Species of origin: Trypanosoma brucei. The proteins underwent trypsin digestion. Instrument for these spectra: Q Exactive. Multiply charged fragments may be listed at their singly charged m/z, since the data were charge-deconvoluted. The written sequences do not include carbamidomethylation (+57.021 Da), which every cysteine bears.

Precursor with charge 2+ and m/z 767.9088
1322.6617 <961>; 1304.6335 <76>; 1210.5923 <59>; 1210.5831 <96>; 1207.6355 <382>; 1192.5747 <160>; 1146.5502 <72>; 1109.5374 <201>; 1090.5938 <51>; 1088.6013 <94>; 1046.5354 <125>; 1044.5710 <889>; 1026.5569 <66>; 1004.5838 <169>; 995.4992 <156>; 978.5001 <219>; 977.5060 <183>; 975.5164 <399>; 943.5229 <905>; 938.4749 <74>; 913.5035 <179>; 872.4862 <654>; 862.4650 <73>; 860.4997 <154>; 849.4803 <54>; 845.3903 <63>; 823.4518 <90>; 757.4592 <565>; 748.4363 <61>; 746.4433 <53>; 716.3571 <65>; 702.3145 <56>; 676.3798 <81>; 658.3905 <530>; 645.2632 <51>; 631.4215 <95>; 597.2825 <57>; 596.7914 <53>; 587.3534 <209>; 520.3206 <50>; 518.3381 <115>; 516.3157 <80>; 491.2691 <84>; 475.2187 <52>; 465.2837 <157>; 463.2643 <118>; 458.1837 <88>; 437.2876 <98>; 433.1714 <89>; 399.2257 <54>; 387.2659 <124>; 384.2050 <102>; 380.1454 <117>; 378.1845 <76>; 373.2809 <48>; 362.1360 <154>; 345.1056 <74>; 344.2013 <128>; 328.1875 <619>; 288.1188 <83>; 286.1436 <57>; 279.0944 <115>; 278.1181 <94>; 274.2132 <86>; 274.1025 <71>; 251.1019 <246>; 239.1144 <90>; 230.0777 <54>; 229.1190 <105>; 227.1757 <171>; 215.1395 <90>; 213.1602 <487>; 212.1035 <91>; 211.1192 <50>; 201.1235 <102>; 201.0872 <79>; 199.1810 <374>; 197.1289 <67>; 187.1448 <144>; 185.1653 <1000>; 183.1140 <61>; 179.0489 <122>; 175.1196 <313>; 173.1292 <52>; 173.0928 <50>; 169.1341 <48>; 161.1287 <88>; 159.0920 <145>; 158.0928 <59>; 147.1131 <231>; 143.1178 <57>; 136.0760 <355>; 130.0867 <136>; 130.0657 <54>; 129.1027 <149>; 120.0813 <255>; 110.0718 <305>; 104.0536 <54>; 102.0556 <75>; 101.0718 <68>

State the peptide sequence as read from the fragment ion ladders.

Precursor neutral mass is 1533.803 Da (m/z 767.9088, charge state 2+).

We read the y series from the C-terminus, starting from water plus a proton (19.018):
y1 175.1196: +156.1018 = R
y? 516.3157: +341.1961 = an unresolved gap
y? 587.3534: +71.0377 = A
y? 658.3905: +71.0371 = A
y? 757.4592: +99.0687 = V
y? 872.4862: +115.0270 = D
y? 943.5229: +71.0367 = A
y? 1044.5710: +101.0481 = T
y? 1207.6355: +163.0645 = Y
y? 1322.6617: +115.0262 = D
What is left from the last y ion to MH+: 212.15 = a gap consistent with L/I + V

The b ions, taken from the N-terminus, build up from a proton (1.007):
b2 213.1602: +212.1529 = a gap consistent with L/I + V
b3 328.1875: +115.0273 = D

What the steps support is [gap 212.1529]DYTADVAA[gap 341.1961]R; they leave the rest open.

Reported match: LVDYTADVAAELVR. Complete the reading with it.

The gap of 212.1529 is LV, calculated 212.152.
The gap of 341.1961 is ELV, calculated 341.195.
Calculated mass 1533.804 Da; observed 1533.803 Da.

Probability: 0.99
Identified fragments:
mz,ion
185.1653,a2
1322.6617,y12
943.5229,y9
1044.5710,y10
872.4862,y8
328.1875,b3
757.4592,y7
658.3905,y6
213.1602,b2
1207.6355,y11
136.0760,immonium Y
175.1196,y1
587.3534,y5
362.1360,DYT-H2O internal
463.2643,y9-H2O^2+
380.1454,DYT internal
288.1188,TAD internal
516.3157,y4
201.0872,AE internal
102.0556,immonium E
1026.5569,y10-H2O
158.0928,y1-NH3
173.0928,TA internal